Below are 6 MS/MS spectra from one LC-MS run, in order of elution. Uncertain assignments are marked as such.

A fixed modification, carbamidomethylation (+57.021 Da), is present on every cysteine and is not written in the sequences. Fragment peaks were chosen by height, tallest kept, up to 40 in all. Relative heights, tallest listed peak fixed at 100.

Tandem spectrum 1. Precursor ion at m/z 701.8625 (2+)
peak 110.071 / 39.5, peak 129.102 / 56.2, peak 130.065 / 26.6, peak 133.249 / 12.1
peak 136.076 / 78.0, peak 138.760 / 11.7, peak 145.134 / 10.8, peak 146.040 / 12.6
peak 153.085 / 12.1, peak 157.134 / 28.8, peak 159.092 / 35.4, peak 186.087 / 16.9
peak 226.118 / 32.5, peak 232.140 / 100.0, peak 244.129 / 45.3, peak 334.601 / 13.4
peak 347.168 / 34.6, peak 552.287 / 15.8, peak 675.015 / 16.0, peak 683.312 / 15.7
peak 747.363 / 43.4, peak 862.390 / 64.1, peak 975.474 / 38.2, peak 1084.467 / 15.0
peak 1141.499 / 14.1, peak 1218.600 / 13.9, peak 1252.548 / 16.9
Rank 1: unassigned

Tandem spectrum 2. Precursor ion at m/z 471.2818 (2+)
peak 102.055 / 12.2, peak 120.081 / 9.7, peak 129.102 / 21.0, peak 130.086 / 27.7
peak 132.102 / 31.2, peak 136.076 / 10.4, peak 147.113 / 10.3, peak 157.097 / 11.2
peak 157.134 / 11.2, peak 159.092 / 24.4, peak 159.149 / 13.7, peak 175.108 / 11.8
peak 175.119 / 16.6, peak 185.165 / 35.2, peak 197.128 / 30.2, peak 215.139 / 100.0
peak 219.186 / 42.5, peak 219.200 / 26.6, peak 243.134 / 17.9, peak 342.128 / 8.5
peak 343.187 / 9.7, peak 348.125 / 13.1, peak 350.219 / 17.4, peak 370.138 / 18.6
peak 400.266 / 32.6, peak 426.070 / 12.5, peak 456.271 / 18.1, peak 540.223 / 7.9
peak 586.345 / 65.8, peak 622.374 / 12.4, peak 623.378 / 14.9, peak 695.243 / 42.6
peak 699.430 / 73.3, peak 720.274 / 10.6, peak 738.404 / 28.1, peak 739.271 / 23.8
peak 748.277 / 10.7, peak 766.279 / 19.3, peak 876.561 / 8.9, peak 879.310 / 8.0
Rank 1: EILWRPK
Match confidence: low
Alternatives: none
Identified fragments: a1 = 102.055; y1-18 = 129.102; y1-17 = 130.086; y1 = 147.113; Imm-W = 159.092; a2 = 215.139; b2 = 243.134; int WR = 343.187; y5^2 = 350.219; y3 = 400.266; int LWR = 456.271; y4 = 586.345; y5 = 699.430

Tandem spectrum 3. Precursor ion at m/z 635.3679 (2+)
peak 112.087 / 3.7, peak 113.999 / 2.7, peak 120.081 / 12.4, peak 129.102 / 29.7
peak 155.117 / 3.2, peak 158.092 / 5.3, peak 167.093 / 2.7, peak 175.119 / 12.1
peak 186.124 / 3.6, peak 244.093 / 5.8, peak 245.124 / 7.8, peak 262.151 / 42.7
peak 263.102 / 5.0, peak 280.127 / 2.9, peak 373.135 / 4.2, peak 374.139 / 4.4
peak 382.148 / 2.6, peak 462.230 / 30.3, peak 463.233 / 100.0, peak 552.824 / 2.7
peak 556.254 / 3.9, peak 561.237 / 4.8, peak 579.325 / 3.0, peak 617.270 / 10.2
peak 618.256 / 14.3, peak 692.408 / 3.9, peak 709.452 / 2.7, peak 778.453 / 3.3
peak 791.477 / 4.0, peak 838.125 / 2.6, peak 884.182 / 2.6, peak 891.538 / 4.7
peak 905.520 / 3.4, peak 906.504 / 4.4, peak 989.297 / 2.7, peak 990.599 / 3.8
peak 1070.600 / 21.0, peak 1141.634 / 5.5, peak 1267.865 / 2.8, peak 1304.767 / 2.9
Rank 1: KRPAELLEASR
Match confidence: medium
Alternatives: none
Identified fragments: Imm-R-17 = 112.087; y1-17 = 158.092; y1 = 175.119; y2-17 = 245.124; y2 = 262.151; y4 = 462.230; b7-17 = 791.477; y10 = 1141.634

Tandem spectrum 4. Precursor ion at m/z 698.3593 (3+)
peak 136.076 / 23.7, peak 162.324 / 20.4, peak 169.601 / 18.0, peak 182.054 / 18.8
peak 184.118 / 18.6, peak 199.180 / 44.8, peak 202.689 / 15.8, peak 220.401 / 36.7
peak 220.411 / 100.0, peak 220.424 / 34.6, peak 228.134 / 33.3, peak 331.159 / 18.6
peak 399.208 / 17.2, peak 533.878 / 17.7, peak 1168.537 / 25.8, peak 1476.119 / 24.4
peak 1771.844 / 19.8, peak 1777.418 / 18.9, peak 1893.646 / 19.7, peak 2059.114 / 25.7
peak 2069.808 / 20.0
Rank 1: none found

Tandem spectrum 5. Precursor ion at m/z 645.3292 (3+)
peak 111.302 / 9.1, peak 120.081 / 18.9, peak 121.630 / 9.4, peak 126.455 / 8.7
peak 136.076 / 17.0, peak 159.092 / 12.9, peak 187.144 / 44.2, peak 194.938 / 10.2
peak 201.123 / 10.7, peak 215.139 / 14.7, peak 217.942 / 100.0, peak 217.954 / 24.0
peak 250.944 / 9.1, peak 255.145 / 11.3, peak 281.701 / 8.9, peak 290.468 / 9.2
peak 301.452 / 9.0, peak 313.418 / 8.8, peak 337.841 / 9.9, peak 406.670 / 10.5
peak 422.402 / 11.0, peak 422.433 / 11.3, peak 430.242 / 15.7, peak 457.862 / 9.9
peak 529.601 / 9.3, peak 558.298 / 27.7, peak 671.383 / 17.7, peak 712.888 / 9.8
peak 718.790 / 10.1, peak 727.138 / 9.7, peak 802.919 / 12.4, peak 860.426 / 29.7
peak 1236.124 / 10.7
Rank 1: TLDSWRDEFLIQASPR
Match confidence: fairly high
Alternatives: none
Identified fragments: Imm-F = 120.081; Imm-W = 159.092; a2 = 187.144; b2 = 215.139; y2-17 = 255.145; y4 = 430.242; y5 = 558.298; y6 = 671.383; y13^2 = 802.919; y14^2 = 860.426

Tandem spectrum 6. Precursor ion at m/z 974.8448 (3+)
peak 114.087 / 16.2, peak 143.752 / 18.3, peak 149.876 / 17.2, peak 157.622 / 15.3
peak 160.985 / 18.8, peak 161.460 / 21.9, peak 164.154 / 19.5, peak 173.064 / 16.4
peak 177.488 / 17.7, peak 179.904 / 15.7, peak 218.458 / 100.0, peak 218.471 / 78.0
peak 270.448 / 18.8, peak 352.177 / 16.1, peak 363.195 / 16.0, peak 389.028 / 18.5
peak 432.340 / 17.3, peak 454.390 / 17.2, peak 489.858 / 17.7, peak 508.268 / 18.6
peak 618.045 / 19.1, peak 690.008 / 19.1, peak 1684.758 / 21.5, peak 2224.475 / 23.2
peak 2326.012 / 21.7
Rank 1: unidentified

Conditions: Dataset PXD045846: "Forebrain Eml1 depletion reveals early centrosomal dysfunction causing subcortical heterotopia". The analysed material came from Mus musculus. Experimental condition: strain: Neuro2A; material: cells; genotype: BioID-EML1 T243A mutant; treatment: biotin; dose: 0.05 mM; extract: streptavidin pull-down of biotinylated proteins. Peptides were produced with trypsin as the protease. Mass spectrometer Q Exactive, fragmentation HCD.